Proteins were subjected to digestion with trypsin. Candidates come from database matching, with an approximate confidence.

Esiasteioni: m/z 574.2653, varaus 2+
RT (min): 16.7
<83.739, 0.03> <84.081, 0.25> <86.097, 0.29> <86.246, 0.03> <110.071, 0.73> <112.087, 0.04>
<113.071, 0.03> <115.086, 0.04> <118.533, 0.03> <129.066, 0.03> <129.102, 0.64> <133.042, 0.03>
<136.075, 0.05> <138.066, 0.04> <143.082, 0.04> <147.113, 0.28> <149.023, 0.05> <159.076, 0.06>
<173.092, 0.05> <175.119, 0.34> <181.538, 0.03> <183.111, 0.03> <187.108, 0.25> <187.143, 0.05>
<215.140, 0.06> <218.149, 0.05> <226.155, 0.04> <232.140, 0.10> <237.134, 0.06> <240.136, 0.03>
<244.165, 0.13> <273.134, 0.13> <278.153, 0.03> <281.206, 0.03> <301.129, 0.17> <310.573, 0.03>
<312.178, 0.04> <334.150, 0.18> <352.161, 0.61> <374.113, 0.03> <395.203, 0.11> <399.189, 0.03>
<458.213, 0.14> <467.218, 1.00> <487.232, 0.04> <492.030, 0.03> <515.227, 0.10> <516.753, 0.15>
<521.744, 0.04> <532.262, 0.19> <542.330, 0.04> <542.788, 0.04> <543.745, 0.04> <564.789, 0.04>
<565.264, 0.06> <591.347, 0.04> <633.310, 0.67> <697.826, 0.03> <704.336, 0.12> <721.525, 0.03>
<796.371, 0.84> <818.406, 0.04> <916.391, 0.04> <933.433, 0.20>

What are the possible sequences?
DVHYTHYGR
Confidence in the match: 99%

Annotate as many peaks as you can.
| m/z | ion |
|---|---|
| 110.071 | imm(H) |
| 112.087 | imm(R-NH3) |
| 136.075 | imm(Y) |
| 175.119 | y1+ |
| 187.108 | a2+ |
| 232.140 | y2+ |
| 237.134 | VH internal |
| 273.134 | HY-CO internal |
| 301.129 | HY internal |
| 334.150 | b3-H2O+ |
| 352.161 | b3+ |
| 395.203 | y3+ |
| 458.213 | y7-H2O++ |
| 467.218 | y7++ |
| 487.232 | a4+ |
| 515.227 | b4+ |
| 516.753 | y8++ |
| 532.262 | y4+ |
| 565.264 | parent-H2O++ |
| 633.310 | y5+ |
| 796.371 | y6+ |
| 916.391 | b7+ |
| 933.433 | y7+ |

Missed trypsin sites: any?
Missed cleavages: none.

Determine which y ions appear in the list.
y1, y2, y3, y4, y5, y6, y7 and y8.

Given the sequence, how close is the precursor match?
The error is -4.0 ppm, given a calculated m/z of 574.2676.

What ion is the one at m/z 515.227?
m/z 515.227 is b4+: the first 4 residues (DVHY), charge 1+.